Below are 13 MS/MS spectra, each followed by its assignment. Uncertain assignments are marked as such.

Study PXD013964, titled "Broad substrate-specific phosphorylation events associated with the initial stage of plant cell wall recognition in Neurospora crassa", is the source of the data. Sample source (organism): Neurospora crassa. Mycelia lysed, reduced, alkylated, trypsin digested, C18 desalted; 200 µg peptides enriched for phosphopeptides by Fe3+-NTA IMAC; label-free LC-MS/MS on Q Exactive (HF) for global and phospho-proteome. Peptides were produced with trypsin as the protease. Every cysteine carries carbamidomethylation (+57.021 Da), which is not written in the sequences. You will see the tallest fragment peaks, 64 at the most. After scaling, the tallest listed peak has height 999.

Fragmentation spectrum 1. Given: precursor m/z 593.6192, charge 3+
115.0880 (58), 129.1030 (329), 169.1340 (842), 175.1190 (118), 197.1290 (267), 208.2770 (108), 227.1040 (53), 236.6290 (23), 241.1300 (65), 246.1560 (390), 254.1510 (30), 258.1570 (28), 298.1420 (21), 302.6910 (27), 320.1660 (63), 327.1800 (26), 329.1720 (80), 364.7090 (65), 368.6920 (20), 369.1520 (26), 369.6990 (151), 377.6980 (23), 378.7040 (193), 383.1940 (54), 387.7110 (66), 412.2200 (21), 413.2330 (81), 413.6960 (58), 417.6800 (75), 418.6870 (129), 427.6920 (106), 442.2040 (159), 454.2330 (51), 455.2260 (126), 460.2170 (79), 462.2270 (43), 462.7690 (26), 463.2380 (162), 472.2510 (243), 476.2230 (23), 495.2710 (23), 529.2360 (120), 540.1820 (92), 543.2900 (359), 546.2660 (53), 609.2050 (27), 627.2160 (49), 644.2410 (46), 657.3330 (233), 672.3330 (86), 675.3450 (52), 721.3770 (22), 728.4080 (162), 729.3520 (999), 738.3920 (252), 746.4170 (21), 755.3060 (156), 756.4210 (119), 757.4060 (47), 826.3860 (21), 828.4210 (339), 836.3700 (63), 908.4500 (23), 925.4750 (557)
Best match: TRS(ph)DSKVPVGEAPEAR, highly likely, 90%
Mods: phosphorylation on S3; Calculated mass: 1777.8360 Da; Error: -0.1 ppm; Matched intensity: 75%; Taxon: Neurospora crassa
Fragment ions: VP-CO internal 169.13 | y1 175.12 | VP internal 197.13 | PE internal 227.10 | y4^2 236.63 | b2-NH3 241.13 | y2 246.16 | PVG internal 254.15 | b2 258.16 | EAP internal 298.14 | b3-H3PO4 327.18 | b6-H3PO4^2 329.17 | b6-H2O^2 369.15 | b7-H3PO4^2 378.70 | PVGE internal 383.19 | b7-H2O^2 418.69 | b7^2 427.69 | b4-H3PO4 442.20 | PVGEA internal 454.23 | y4-NH3 455.23 | y9^2 463.24 | y4 472.25 | b8^2 476.22 | b5-H3PO4 529.24 | b4 540.18 | y5 543.29 | b5-H2O 609.21 | b5 627.22 | b6-H3PO4 657.33 | y6 672.33 | y7 729.35 | b6 755.31 | y8 828.42 | b7-H2O 836.37 | y9-NH3 908.45 | y9 925.48

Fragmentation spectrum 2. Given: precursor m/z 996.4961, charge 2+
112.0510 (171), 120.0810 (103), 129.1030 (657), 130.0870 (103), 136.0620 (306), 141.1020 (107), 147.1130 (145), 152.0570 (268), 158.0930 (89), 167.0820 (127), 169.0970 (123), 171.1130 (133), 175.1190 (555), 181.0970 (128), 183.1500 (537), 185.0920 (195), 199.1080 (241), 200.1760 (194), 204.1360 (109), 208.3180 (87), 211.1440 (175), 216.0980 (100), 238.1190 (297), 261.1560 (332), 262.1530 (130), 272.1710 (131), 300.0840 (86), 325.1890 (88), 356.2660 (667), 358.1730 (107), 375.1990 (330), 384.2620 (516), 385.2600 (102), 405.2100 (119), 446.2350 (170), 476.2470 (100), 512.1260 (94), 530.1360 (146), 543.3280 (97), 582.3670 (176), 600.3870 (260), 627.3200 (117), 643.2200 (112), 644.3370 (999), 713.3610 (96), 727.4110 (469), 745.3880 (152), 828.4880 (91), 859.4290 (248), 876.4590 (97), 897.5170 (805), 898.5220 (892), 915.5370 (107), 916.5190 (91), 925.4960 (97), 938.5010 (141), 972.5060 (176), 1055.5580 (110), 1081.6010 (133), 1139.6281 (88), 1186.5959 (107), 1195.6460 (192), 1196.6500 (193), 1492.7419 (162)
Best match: KVGVPTPINSSTS(ph)PTANGGK, more likely than not, 65%; KVGVPTPINSS(ph)TSPTANGGK, less likely, 10%; KVGVPTPINS(ph)STSPTANGGK, less likely, 10%; KVGVPTPINSST(ph)SPTANGGK, less likely, 5%
Taxon: Neurospora crassa
Fragment ions, taking the likeliest candidate: y1-H2O 129.10 | y1-NH3 130.09 | y1 147.11 | a2 200.18 | y2 204.14 | b2-NH3 211.14 | y3 261.16 | PIN internal 325.19 | a4 356.27 | y4-NH3 358.17 | y4 375.20 | b4 384.26 | y5 446.24 | b6 582.37 | y7 644.34 | y8-H3PO4 713.36

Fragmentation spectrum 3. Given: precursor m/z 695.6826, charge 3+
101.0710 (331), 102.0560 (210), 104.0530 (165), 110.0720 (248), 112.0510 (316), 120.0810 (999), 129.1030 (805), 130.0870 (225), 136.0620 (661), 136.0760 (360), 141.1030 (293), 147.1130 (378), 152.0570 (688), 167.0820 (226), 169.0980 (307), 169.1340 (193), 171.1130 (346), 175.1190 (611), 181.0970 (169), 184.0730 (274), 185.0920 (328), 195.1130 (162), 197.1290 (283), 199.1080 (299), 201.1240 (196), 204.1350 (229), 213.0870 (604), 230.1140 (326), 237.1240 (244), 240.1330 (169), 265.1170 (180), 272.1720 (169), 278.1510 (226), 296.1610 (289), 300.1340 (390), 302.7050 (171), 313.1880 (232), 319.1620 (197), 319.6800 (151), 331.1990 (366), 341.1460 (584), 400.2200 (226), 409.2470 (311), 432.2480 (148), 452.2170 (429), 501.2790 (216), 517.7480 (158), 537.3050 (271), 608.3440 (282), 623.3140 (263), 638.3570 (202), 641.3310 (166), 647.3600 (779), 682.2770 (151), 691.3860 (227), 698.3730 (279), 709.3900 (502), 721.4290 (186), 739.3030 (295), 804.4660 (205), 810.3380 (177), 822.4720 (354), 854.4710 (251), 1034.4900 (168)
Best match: TPPTIQAILPDQAGPSS(ph)PSK, highly likely, 95%
Mods: phosphorylation on S17; Calculated mass: 2084.0191 Da; Error: +3.3 ppm; Matched intensity: 37%; Taxon: Neurospora crassa
Fragment ions: immonium Q 101.07 | y1-H2O 129.10 | y1-NH3 130.09 | y1 147.11 | a2 171.11 | b2-H2O 181.10 | b2 199.11 | b3-H2O 278.15 | b3 296.16 | y3-H2O 313.19 | y3 331.20 | PDQ internal 341.15 | y4-H3PO4 400.22 | PPTI internal 409.25 | PPTIQ internal 537.31 | PPTIQA internal 608.34 | b6 638.36 | y7-H3PO4 641.33 | y6 682.28 | b7 709.39 | y7 739.30 | b8-H2O 804.47 | y8 810.34 | b8 822.47

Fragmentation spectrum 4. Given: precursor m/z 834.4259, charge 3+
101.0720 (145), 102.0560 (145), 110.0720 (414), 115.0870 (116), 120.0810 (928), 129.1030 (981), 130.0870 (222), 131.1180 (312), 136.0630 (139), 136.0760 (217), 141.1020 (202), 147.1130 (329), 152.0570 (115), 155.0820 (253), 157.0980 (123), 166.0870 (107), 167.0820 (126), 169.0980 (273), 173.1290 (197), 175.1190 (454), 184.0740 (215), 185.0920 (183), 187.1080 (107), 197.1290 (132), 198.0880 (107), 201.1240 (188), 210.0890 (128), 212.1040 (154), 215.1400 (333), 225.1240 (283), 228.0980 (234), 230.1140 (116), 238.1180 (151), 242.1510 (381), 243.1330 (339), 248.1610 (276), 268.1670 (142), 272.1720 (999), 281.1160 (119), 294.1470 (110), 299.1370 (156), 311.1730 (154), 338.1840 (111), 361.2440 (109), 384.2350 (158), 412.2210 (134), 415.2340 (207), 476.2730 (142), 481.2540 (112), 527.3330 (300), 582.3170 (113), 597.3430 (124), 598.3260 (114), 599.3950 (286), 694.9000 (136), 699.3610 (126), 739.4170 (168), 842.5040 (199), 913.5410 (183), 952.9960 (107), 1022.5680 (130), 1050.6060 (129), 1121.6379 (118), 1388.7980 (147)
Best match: IQSTSSGATLS(ph)PAVAHAGPVIDITK, about even, 55%; IQS(ph)TSSGATLSPAVAHAGPVIDITK, less likely, 10%; IQSTSSGAT(ph)LSPAVAHAGPVIDITK, less likely, 10%; IQSTSS(ph)GATLSPAVAHAGPVIDITK, less likely, 10%
Fragment ions, taking the likeliest candidate: immonium Q 101.07 | immonium H 110.07 | y1-H2O 129.10 | y1-NH3 130.09 | y1 147.11 | GAT-H2O internal 212.10 | b2-NH3 225.12 | GAT internal 230.11 | b2 242.15 | y2 248.16 | PAV internal 268.17 | b3-H2O 311.17 | y3 361.24 | y7-H2O^2 384.24 | b4-H2O 412.22 | y4 476.27 | y14^2 694.90 | y8 842.50 | y9 913.54 | y10 1050.61 | y11 1121.64 | y14 1388.80

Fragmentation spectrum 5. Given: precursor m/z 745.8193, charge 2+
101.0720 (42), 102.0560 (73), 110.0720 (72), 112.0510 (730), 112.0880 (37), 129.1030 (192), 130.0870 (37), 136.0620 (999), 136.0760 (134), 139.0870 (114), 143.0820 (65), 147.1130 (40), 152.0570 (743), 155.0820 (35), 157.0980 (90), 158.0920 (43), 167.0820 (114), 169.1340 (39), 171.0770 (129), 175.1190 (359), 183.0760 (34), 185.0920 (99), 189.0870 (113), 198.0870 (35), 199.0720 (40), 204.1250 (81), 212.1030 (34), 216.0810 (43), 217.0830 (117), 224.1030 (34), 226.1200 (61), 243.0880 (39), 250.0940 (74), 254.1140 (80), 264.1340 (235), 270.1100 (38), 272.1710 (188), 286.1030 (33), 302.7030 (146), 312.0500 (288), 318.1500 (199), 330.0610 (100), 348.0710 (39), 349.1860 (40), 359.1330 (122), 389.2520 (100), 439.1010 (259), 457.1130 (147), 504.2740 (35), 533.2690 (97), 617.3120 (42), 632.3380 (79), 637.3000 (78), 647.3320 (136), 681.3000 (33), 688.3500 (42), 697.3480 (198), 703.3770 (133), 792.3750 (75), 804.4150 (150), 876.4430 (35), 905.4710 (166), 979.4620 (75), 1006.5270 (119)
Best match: SES(ph)TTTTAQDTLR, about even, 60%; SEST(ph)TTTAQDTLR, less likely, 25%; S(ph)ESTTTTAQDTLR, less likely, 5%
Taxon: Neurospora crassa
Fragment ions, taking the likeliest candidate: immonium Q 101.07 | immonium E 102.06 | immonium R-NH3 112.09 | y1-NH3 158.09 | y1 175.12 | a2 189.09 | b2-H2O 199.07 | b2 217.08 | b3-H3PO4 286.10 | y3 389.25 | y4 504.27 | y5 632.34 | y6 703.38 | y7 804.42 | y8 905.47 | y9 1006.53

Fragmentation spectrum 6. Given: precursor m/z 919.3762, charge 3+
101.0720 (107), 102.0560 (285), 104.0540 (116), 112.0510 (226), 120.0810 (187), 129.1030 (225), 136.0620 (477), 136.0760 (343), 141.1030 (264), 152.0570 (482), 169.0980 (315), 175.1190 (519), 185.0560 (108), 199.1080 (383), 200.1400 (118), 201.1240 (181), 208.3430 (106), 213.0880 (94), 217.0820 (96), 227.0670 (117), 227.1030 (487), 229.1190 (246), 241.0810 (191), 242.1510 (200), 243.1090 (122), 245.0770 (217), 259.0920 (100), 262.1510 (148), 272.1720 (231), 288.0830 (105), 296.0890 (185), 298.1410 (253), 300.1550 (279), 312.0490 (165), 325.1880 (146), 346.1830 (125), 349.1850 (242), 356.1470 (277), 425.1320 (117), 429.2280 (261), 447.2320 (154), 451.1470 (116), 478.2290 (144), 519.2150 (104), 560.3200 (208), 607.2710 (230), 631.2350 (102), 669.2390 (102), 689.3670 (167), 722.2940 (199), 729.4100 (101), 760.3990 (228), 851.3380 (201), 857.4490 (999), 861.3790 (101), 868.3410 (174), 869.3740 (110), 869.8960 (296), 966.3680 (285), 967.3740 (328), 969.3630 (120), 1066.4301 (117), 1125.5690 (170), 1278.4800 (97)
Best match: LADIDQDSGEEDEEDS(ph)APAELTNGR, more likely than not, 70%; LADIDQDS(ph)GEEDEEDSAPAELTNGR, less likely, 20%
Taxon: Neurospora crassa
Fragment ions, taking the likeliest candidate: immonium Q 101.07 | immonium E 102.06 | y1 175.12 | PAE internal 298.14 | b3 300.16 | y3 346.18 | y8^2 429.23 | y4 447.23 | y5 560.32 | y6 689.37 | y7 760.40 | y8 857.45

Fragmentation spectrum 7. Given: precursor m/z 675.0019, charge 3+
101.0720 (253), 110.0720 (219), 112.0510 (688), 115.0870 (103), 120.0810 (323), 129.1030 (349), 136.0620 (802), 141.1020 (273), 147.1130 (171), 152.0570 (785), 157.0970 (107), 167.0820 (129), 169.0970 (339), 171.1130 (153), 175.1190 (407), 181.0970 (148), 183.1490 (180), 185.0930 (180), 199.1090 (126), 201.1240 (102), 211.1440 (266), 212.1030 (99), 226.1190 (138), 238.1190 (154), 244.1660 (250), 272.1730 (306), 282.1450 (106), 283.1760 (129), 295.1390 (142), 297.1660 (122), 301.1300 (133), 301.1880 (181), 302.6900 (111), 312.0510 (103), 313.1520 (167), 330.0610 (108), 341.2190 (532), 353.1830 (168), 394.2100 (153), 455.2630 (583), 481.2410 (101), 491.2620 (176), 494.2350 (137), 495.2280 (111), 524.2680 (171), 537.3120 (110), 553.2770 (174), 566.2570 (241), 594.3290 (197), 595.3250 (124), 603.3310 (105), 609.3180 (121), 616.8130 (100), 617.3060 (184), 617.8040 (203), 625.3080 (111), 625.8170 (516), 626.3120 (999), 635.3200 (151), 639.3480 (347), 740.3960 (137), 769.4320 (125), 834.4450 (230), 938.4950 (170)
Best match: LPAPSQPVS(ph)QPTTPSPGPGK, highly likely, 85%
Mods: phosphorylation on S9; Calculated mass: 2021.9823 Da; Error: +0.8 ppm; Matched intensity: 20%; Taxon: Neurospora crassa
Fragment ions: immonium Q 101.07 | y1-H2O 129.10 | y1 147.11 | a2 183.15 | b2 211.14 | y3-H2O 283.18 | y3 301.19 | y5 455.26 | b6 594.33 | y7 639.35 | y8 740.40 | y10 938.50

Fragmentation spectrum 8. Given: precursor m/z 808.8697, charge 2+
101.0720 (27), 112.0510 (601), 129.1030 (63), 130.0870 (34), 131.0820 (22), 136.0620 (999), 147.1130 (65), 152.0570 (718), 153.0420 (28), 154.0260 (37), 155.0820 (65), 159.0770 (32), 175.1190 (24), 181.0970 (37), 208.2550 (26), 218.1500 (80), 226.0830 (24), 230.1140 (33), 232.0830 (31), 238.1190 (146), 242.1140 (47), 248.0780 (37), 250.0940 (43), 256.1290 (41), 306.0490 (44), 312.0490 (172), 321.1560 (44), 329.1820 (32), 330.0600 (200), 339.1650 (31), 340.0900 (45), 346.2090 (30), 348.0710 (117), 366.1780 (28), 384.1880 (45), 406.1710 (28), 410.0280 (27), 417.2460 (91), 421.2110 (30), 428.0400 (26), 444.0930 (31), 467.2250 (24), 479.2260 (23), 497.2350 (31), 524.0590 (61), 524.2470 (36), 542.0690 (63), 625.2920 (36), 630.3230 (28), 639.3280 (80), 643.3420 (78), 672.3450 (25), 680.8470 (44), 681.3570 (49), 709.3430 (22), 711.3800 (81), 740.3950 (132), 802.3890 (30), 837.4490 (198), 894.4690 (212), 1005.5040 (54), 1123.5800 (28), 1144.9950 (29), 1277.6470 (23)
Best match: SAT(ph)PGTQGPPPEAQAK, almost certain, 99%
Mods: phosphorylation on T3; Calculated mass: 1615.7243 Da; Error: +0.3 ppm; Matched intensity: 32%; Taxon: Neurospora crassa
Fragment ions: immonium Q 101.07 | y1-H2O 129.10 | y1-NH3 130.09 | a2 131.08 | y1 147.11 | b2 159.08 | y2 218.15 | PGT-H2O internal 238.12 | b3-H3PO4 242.11 | PGT internal 256.13 | y3-NH3 329.18 | b4-H3PO4 339.17 | b3 340.09 | y3 346.21 | PGTQ internal 384.19 | y4 417.25 | PPPE internal 421.21 | b6-H3PO4 497.24 | b7-H3PO4 625.29 | y13-H2O^2 630.32 | y13^2 639.33 | y6 643.34 | y14-H3PO4^2 680.85 | y7 740.40 | y8 837.45 | y9 894.47 | y10-NH3 1005.50 | y11 1123.58 | y13 1277.65

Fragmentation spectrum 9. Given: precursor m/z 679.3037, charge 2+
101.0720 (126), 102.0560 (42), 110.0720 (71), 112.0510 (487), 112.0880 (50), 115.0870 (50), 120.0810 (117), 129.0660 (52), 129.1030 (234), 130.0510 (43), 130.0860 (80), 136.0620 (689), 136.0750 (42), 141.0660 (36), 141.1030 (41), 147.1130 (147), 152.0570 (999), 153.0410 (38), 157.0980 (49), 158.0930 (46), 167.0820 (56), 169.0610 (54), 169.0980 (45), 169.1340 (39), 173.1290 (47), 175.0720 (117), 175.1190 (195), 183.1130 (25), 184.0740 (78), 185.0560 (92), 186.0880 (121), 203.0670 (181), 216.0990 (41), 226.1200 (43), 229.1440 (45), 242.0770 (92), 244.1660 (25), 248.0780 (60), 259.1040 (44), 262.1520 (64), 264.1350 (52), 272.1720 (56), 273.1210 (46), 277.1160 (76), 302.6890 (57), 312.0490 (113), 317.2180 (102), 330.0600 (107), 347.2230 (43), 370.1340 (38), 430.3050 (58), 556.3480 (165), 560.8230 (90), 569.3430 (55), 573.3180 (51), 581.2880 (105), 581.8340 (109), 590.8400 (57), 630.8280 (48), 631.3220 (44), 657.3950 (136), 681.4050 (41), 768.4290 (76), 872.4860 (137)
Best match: DSGQSQTGS(ph)LGLK, highly likely, 85%; DSGQSQT(ph)GSLGLK, less likely, 10%
Mods: phosphorylation on S9; Calculated mass: 1356.5922 Da; Error: +0.4 ppm; Matched intensity: 25%; Taxon: Neurospora crassa
Fragment ions, taking the likeliest candidate: immonium Q 101.07 | y1-H2O 129.10 | y1-NH3 130.09 | y1 147.11 | a2 175.07 | b2-H2O 185.06 | b2 203.07 | b3-H2O 242.08 | y3 317.22 | b4-H2O 370.13 | y4 430.31 | y6-H3PO4 556.35 | y7-H3PO4 657.40 | y9-H3PO4 872.49

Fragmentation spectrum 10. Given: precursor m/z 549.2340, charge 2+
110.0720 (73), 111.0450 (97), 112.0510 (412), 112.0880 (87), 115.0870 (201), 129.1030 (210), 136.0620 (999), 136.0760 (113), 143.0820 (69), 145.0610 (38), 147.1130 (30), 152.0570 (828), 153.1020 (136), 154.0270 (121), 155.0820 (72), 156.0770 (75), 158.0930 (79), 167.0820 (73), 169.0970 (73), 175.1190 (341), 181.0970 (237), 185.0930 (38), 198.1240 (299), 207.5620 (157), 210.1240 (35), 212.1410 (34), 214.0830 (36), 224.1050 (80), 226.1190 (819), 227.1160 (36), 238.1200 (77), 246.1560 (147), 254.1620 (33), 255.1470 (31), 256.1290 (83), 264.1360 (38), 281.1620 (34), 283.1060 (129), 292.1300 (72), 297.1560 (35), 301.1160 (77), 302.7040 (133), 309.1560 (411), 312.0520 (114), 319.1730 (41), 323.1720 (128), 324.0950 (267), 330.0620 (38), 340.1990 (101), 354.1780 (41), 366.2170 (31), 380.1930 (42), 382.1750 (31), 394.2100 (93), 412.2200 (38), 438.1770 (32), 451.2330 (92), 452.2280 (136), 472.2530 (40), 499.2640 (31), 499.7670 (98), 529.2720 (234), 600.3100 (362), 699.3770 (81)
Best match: SGS(ph)SVAGPEAR, more likely than not, 70%; SGSS(ph)VAGPEAR, less likely, 25%
Taxon: Neurospora crassa
Fragment ions, taking the likeliest candidate: immonium R-NH3 112.09 | b2 145.06 | y1-NH3 158.09 | y1 175.12 | b3-H3PO4 214.08 | y2 246.16 | b4-H3PO4 301.12 | y4 472.25 | y5 529.27 | y6 600.31 | y7 699.38

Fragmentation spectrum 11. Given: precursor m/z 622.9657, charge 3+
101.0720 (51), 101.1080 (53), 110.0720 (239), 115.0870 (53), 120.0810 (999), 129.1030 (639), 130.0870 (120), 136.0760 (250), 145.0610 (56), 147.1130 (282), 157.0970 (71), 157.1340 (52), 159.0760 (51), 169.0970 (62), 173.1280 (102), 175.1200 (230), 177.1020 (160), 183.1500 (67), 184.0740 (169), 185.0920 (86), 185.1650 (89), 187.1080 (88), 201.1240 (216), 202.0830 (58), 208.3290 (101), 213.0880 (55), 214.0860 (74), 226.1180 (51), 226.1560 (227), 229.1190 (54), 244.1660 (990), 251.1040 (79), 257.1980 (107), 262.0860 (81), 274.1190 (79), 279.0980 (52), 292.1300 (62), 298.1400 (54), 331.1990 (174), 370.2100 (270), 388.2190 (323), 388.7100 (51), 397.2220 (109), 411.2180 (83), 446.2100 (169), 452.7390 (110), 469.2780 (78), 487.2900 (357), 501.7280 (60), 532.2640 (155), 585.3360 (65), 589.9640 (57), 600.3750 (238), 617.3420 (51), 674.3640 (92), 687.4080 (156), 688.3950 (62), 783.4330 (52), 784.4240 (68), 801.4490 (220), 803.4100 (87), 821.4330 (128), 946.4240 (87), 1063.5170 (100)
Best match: KKS(ph)GFSGFM(ox)NSLVGSPK, about even, 50%; KKSGFS(ph)GFM(ox)NSLVGSPK, about even, 45%
Taxon: Neurospora crassa
Fragment ions, taking the likeliest candidate: a1 101.11 | immonium F 120.08 | b2^2 129.10 | y1-NH3 130.09 | SG internal 145.06 | y1 147.11 | y3-H2O^2 157.10 | SL-CO internal 173.13 | NS-H2O internal 184.07 | SP internal 185.09 | SL internal 201.12 | NS internal 202.08 | y2-H2O 226.16 | y2 244.17 | b2 257.20 | M(ox)N internal 262.09 | GFS-H2O internal 274.12 | GFS internal 292.13 | y3 331.20 | y4-H2O 370.21 | y4 388.22 | b8-H3PO4^2 411.22 | y5-H2O 469.28 | y5 487.29 | y6 600.38 | b6-H3PO4 617.34 | b7-H3PO4 674.36 | y7 687.41 | y8-H2O 783.43 | y8-NH3 784.42 | y8 801.45 | b8-H3PO4 821.43

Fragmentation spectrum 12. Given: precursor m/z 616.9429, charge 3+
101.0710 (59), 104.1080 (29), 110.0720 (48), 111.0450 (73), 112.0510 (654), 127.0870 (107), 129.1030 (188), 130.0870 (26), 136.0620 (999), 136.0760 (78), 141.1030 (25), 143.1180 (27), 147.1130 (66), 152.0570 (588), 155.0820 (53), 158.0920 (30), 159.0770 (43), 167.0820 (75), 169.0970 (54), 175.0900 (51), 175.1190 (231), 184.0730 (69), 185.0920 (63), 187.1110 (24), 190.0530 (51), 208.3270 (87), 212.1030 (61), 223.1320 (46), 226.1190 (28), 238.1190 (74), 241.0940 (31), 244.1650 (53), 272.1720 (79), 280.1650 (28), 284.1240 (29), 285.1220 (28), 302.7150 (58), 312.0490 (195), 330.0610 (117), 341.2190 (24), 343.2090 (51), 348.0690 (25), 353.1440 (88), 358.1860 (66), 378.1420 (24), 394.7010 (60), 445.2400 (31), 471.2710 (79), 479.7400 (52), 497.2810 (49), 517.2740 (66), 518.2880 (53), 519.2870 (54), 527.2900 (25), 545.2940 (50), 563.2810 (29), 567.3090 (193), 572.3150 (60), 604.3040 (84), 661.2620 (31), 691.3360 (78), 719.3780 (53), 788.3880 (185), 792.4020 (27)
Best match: GNSAAPLS(ph)PADPSSSSAPR, highly likely, 85%; GNS(ph)AAPLSPADPSSSSAPR, less likely, 5%
Mods: phosphorylation on S8; Calculated mass: 1847.8051 Da; Error: +1.0 ppm; Matched intensity: 15%; Taxon: Neurospora crassa
Fragment ions, taking the likeliest candidate: y1-NH3 158.09 | y1 175.12 | b3-H2O 241.09 | y2 272.17 | y3 343.21 | y8^2 394.70 | y5 517.27 | y6 604.30 | y7 691.34 | y8 788.39

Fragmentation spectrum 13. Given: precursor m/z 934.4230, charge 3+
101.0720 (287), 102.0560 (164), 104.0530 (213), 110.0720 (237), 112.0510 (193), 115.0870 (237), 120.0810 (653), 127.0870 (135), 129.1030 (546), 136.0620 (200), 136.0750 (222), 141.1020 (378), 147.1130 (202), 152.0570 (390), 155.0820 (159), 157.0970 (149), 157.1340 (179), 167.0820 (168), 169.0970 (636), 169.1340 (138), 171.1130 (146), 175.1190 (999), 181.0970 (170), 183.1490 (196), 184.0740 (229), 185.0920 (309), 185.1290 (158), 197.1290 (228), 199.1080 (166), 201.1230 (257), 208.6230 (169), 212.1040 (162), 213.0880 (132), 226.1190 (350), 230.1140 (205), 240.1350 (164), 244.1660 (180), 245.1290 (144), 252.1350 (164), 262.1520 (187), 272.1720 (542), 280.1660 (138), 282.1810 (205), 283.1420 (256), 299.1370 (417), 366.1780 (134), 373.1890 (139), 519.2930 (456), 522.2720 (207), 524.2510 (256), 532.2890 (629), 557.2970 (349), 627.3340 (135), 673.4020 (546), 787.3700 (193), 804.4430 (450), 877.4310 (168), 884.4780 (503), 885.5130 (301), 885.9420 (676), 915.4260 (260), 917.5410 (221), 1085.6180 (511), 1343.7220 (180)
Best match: AS(ph)SLGGSPSDMQQMGGGSPALMGGALLSR at M+1, more likely than not, 80%
Fragment ions: immonium Q 101.07 | immonium M 104.05 | y1 175.12 | y2 262.15 | y7 673.40 | y8 804.44 | y11 1085.62 | y15 1343.72